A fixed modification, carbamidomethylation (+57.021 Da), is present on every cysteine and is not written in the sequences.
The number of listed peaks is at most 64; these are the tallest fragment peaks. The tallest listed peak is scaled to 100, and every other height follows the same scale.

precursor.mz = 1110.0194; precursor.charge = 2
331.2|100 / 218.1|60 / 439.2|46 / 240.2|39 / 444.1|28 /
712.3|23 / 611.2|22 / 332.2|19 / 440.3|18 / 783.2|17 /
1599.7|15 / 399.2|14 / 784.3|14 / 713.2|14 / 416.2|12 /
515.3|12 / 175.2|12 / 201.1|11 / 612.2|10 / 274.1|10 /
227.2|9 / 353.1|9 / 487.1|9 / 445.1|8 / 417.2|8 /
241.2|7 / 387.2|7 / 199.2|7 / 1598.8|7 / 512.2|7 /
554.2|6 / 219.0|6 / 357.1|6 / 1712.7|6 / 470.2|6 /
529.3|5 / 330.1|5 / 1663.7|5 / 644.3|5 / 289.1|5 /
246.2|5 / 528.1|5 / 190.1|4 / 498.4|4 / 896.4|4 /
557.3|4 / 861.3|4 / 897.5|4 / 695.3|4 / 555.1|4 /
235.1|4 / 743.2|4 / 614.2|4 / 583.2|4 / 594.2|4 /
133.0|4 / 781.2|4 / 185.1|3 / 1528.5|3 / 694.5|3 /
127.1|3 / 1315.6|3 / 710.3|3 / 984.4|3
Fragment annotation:
175.2 y1
190.1 a2
218.1 b2
331.2 b3
416.2 a4
439.2 y3
440.3 y3 M+1
444.1 b4
445.1 b4 M+1
529.3 a5
554.2 y4
557.3 b5
594.2 y5-NH3
611.2 y5
612.2 y5 M+1
695.3 y6-NH3
712.3 y6
713.2 y6 M+1
783.2 y7
896.4 y8
1315.6 y13
Possible peptides: {"GCLLIAEM(ox)SSTGSLATGDYTR": 0.99}
PTMs: oxidation on M8
Formula: C91H151N25O35S2
Monoisotopic mass: 2218.0246 Da
Precursor error: -0.2 ppm
Precursor neutral mass: 2218.024 Da

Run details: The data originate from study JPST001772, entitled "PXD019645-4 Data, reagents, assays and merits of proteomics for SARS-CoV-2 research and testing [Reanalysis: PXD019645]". The protein sample was treated with trypsin for digestion. Analysis was carried out on Orbitrap Fusion Lumos. Fragment m/z values are accurate only to about 0.5.